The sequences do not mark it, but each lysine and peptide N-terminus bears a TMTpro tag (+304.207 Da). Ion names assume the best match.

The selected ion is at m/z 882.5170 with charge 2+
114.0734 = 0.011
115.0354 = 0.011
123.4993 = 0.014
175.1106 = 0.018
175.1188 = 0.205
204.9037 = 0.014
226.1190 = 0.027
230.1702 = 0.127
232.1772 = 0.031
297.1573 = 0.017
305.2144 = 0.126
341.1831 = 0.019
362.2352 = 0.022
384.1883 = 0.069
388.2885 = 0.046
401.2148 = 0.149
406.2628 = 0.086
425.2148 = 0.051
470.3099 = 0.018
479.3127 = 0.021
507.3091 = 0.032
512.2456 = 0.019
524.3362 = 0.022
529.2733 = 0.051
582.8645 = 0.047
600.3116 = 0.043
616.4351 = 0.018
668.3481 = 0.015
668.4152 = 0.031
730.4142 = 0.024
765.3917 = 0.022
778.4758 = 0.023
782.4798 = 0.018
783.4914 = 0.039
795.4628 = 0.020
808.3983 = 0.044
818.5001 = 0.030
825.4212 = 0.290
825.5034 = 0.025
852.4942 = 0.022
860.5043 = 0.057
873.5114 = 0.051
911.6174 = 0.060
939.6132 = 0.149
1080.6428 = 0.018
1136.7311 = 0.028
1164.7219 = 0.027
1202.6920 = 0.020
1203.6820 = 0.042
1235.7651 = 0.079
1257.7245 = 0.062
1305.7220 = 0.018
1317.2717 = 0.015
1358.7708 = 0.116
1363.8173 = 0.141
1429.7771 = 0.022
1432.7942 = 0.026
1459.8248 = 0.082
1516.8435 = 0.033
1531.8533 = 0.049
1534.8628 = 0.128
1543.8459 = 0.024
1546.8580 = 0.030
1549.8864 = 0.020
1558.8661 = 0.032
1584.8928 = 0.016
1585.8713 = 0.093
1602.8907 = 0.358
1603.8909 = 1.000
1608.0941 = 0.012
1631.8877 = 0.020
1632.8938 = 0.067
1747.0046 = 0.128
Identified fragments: y7 at 825.4212 | y1 at 175.1188 | y3 at 401.2148 | b3 at 939.6132 | b7 at 1363.8173 | cleaved tag at 305.2144 | y9 at 1358.7708 | b1 at 406.2628 | b6 at 1235.7651 | y3-NH3 at 384.1883 | y8 at 1257.7245 | a3 at 911.6174 | y4 at 529.2733 | internal PQAQ at 425.2148 | precursor-H2O^2 at 873.5114 | b5^2 at 582.8645 | y7-NH3 at 808.3983 | y5 at 600.3116 | b2 at 507.3091 | a5 at 1136.7311 | b5 at 1164.7219 | a2 at 479.3127 | b9^2 at 795.4628 | y4-NH3 at 512.2456 | internal PQA at 297.1573
Best candidate: TTKPQAQPER, probability 99%
PTMs: only the fixed ones
Calculated mass: 1763.0187 Da
Matched intensity: 40%
Cleavages seen: 7 of 9
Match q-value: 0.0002
Protein's organism: Mus musculus
Measured neutral mass: 1763.019 Da

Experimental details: Derived from Mus musculus. Sample details: strain: C57BL/6J; genotype: wild type; mixed in run: ages 6, 15, 24 and 30 months. Digestion of the proteins employed trypsin. The instrument used was Orbitrap Fusion Lumos.